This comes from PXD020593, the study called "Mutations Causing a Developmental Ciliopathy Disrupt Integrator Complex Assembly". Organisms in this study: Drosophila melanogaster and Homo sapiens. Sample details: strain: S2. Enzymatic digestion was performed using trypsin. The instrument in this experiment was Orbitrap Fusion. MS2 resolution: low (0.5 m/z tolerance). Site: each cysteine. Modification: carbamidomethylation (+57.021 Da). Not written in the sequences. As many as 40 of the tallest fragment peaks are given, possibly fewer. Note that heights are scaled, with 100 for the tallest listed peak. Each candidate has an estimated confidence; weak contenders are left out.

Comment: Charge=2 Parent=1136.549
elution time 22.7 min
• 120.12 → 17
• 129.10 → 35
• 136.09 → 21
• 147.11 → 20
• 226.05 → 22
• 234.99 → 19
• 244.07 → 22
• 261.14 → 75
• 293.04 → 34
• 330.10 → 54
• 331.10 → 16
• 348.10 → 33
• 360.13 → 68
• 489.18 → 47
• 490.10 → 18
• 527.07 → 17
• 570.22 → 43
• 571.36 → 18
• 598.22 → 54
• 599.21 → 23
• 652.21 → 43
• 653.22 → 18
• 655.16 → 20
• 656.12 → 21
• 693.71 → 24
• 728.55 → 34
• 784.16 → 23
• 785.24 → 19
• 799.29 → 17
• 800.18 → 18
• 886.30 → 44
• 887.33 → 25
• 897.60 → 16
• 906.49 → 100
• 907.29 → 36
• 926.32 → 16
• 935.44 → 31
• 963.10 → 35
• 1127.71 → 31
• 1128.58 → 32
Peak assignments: 906.49 is y16(2+); 261.14 is y2; 360.13 is y3; 598.22 is b5; 330.10 is b3-H2O; 489.18 is y4; 886.30 is y7; 652.21 is y5; 570.22 is a5; 963.10 is y17(2+); 129.10 is y1-H2O; 348.10 is b3; 1127.71 is precursor-H2O(2+); 887.33 is y7+i; 693.71 is b13(2+); 784.16 is b7; 599.21 is b5+i; 244.07 is y2-NH3; 136.09 is immonium Y; 655.16 is b6; 147.11 is y1; 234.99 is b2; 653.22 is y5+i; 490.10 is y4+i; 799.29 is y6
Matches:
- FSIIHGETNSSNVSFYEVNK (99%)
Chemical formula: C101H150N26O34; Calculated monoisotopic mass: 2271.0808 Da; Bond coverage: 13 of 19; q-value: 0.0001; Species: Drosophila melanogaster; Precursor neutral mass: 2271.083 Da; Residues the ladder does not order: F1-S2, T8-V13